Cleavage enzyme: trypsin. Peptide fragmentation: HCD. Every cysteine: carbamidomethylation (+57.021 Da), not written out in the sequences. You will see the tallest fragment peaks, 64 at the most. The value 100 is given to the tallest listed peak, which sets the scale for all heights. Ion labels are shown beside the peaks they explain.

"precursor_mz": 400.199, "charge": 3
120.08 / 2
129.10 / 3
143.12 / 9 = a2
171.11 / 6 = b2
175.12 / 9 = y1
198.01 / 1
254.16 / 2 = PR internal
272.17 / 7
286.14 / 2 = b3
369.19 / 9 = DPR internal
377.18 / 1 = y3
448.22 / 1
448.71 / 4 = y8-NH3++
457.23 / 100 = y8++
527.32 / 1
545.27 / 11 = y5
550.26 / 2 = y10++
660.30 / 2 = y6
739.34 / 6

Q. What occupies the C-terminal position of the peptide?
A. R (arginine).

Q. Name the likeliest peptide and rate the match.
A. VADPRDPASDR, secure

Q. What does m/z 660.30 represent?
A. You are looking at y6 at m/z 660.30, which corresponds to the last 6 residues (DPASDR), charge 1+.